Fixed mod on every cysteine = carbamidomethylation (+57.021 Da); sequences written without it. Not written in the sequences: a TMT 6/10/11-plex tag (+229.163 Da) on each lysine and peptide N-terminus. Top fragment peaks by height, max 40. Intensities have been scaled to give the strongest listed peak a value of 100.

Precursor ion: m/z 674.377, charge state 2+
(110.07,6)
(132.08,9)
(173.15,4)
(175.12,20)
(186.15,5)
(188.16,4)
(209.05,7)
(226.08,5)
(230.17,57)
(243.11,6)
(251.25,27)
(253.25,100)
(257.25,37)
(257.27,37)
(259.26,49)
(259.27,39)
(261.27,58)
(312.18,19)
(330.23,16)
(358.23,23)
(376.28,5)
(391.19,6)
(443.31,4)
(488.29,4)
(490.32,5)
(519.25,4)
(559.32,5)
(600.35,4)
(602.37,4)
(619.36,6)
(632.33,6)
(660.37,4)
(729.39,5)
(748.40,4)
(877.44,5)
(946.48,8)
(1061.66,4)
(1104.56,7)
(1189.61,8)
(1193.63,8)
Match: QIEEENK
Reliability: 0.90
Chemical formula: C52[13C]8H100N12[15N]2O20
Calculated monoisotopic mass: 1346.7447 Da
Share of listed intensity explained: 21%
Bond coverage: 6 of 6
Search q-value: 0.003
Assignments: 230.17 (cleaved tag), 330.23 (a1+), 358.23 (b1+), 376.28 (y1+), 443.31 (a2+), 490.32 (y2+), 600.35 (b3+), 619.36 (y3+), 729.39 (b4+), 748.40 (y4+), 877.44 (y5+)

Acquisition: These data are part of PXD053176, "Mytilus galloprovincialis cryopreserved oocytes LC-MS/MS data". Derived from Mytilus galloprovincialis. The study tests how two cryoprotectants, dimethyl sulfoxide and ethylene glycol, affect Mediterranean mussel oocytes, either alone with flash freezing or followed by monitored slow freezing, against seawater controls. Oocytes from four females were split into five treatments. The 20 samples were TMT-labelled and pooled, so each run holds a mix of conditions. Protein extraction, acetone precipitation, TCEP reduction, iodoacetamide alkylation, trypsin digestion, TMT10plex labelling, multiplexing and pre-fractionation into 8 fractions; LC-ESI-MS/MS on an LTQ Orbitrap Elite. Recorded for this sample: material: oocytes; multiplexed conditions: seawater control, DMSO 1.5 M, ethylene glycol 1.5 M, each cryoprotectant with flash freezing or monitored slow freezing; fraction: 1. enzyme=trypsin. Spectrometer: LTQ Orbitrap Elite.